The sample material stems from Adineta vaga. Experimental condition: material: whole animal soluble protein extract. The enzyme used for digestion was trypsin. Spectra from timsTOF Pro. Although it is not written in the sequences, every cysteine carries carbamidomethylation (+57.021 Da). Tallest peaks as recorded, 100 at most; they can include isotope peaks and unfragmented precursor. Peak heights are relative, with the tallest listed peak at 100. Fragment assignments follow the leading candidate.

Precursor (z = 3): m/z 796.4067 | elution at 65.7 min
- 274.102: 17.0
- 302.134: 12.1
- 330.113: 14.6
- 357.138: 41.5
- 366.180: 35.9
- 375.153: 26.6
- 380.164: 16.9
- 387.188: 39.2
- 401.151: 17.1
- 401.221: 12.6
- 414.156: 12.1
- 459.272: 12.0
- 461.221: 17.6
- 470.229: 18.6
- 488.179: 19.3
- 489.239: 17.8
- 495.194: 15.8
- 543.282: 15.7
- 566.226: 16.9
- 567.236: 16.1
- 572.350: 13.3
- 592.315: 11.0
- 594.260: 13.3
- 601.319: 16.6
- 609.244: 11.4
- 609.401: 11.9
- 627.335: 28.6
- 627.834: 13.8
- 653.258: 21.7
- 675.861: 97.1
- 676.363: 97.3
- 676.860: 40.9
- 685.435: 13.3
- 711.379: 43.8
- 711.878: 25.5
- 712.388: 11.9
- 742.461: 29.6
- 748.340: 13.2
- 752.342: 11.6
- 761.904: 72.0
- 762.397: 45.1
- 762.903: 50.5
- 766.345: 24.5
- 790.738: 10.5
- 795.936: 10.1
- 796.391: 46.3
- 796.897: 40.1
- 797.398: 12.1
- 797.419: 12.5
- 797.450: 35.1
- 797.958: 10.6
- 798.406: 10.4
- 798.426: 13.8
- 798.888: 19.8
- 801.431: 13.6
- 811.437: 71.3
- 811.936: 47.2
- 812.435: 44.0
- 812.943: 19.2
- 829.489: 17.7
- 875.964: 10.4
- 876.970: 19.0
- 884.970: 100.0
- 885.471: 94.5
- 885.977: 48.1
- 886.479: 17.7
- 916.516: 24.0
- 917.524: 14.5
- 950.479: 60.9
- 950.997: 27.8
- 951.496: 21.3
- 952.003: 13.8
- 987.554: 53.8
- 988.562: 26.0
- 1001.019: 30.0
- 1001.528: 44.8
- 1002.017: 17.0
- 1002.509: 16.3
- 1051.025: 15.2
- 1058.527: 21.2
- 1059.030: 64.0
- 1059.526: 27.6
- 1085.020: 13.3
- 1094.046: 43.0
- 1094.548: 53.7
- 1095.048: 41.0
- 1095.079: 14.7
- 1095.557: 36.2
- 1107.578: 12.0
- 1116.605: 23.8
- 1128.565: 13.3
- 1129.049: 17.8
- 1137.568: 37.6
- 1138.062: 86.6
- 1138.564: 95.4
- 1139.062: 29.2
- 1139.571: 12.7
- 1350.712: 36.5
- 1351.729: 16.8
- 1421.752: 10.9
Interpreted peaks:
459.272,y(4)
572.350,y(5)
685.435,y(6)
742.461,y(7)
829.489,y(8)
916.516,y(9)
987.554,y(10)
1116.605,y(11)
627.335,y(12) 2+
1350.712,y(13)
675.861,y(13) 2+
1421.752,y(14)
711.379,y(14) 2+
761.904,y(15) 2+
811.437,y(16) 2+
884.970,y(17) 2+
1001.019,y(19) 2+
1058.527,y(20) 2+
1094.046,y(21) 2+
1137.568,y(22) 2+
387.188,b(4)
766.345,b(7)
875.964,y(17)-H2O 2+
1128.565,y(22)-H2O 2+
1129.049,y(22)-NH3 2+
470.229,b(5)-H2O
748.340,b(7)-H2O
790.738,precursor-NH3 3+
274.102,internal SAD
375.153,internal SADT
380.164,internal TMF
495.194,internal DTMF
627.834,y(12) 2+ isotope
676.363,y(13) 2+ isotope
676.860,y(13) 2+ 2nd isotope
711.878,y(14) 2+ isotope
811.936,y(16) 2+ isotope
812.435,y(16) 2+ 2nd isotope
812.943,y(16) 2+ 3rd isotope
885.471,y(17) 2+ isotope
885.977,y(17) 2+ 2nd isotope
886.479,y(17) 2+ 3rd isotope
917.524,y(9) isotope
988.562,y(10) isotope
1001.528,y(19) 2+ isotope
1094.548,y(21) 2+ isotope
1095.048,y(21) 2+ 2nd isotope
1095.557,y(21) 2+ 3rd isotope
1138.062,y(22) 2+ isotope
1138.564,y(22) 2+ 2nd isotope
1139.062,y(22) 2+ 3rd isotope
Sequence: ISADTMFVTAPHEASSGIIAVNR - confident, 99%
PTMs: none
Calculated monoisotopic mass: 2386.1951 Da
Error: +1.3 ppm
Explained intensity: 65%
Bond coverage: 18 of 22
Residues the ladder does not order: T5-M6, A20-R23